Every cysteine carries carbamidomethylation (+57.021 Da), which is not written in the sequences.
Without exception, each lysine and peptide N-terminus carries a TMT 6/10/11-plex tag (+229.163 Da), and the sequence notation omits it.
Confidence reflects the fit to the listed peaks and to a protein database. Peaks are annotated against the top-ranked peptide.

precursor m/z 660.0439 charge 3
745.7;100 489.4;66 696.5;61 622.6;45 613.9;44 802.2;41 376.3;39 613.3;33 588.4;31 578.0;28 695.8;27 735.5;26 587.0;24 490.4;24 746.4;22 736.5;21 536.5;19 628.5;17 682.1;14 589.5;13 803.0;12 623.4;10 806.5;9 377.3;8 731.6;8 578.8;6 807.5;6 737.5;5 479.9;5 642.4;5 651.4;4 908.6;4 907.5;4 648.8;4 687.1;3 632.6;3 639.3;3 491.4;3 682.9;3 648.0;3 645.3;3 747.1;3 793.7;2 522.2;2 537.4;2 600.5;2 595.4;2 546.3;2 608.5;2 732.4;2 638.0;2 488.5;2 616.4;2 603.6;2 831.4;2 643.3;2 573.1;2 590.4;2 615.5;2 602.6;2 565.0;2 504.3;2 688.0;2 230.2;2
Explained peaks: 376.3 is y1 +K, 489.4 is y2 +L, 588.4 is y3 +V, 735.5 is y4 +F, 806.5 is y5 +A, 907.5 is y6 +T, 639.3 is b4, 479.9 is b6^2 +TW(+31.99), 536.5 is b7^2 +L, 587.0 is b8^2 +T, 622.6 is b9^2 +A, 695.8 is b10^2 +F, 745.7 is b11^2 +V, 802.2 is b12^2 +L, 578.0 is b8-H2O^2, 613.3 is b9-H2O^2, 377.3 is y1 isotope, 490.4 is y2 isotope, 589.5 is y3 isotope, 807.5 is y5 isotope
Match: SHANTW(+31.99)LTAFVLK (confidence 85%)
Modified residues: dioxidation on W6
Elemental formula: C86[13C]8H146N20[15N]2O24
Share of listed intensity explained: 65%
Backbone bonds with an ion: 8 of 12
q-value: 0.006
Protein: Alpha-2-macroglobulin-P (A2m, Q6GQT1)
Position in protein: 1035-1047
Organism: Mus musculus
Neutral mass: 1977.110 Da
Order not shown by the fragments: S1-N4, T5-W6

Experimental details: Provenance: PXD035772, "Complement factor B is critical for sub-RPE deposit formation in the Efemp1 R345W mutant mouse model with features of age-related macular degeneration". The biological material was derived from Mus musculus. Digest: trypsin. Acquisition details: instrument Orbitrap Fusion Lumos, fragmentation CID. The fragment scans are low resolution (about ±0.5 m/z).